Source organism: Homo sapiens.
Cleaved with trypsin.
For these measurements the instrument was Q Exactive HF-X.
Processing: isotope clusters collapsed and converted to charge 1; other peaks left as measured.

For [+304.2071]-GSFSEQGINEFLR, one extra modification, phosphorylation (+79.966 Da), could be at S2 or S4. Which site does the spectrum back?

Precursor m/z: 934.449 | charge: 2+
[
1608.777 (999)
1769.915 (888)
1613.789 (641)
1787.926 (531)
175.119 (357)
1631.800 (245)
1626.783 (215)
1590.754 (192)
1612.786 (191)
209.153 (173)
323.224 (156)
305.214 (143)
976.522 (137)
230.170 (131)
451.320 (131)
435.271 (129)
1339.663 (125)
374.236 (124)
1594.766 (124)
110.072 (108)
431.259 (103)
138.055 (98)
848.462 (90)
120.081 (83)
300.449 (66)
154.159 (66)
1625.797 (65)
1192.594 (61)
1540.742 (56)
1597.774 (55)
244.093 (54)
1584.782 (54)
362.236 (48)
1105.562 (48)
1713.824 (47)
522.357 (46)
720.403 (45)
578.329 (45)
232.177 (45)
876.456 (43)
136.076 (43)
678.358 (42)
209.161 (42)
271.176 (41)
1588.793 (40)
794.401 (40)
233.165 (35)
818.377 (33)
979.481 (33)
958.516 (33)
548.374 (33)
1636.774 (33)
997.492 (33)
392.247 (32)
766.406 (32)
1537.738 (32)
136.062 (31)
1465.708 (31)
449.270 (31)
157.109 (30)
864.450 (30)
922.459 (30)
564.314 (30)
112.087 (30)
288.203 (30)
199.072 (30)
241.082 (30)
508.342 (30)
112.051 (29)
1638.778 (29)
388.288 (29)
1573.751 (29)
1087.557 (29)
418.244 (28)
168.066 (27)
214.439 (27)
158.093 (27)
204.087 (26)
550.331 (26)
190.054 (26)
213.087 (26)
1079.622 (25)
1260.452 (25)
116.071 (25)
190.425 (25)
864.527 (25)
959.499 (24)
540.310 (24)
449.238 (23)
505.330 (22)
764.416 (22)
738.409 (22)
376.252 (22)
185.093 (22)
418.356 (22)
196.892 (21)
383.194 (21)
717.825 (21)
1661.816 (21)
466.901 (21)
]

The modified residue is S2: [+304.2071]-GS[+79.9663]FSEQGINEFLR. Ion evidence (y10+ at 1192.594 and y11+ at 1339.663) fits S2, not S4.

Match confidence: near certain
Peak labels: 175.119 y1+, 288.203 y2+, 435.271 y3+, 564.314 y4+, 678.358 y5+, 848.462 y7+, 976.522 y8+, 1105.562 y9+, 1192.594 y10+, 1339.663 y11+, 362.236 b1+, 157.109 y1-H2O+, 158.093 y1-NH3+, 271.176 y2-NH3+, 418.244 y3-NH3+, 958.516 y8-H2O+, 959.499 y8-NH3+, 1087.557 y9-H2O+, 431.259 b2-H3PO4+, 578.329 b3-H3PO4+, 794.401 b5-H3PO4+, 922.459 b6-H3PO4+, 979.481 b7-H3PO4+, 112.087 immonium R-NH3, 120.081 immonium F, 305.214 whole tag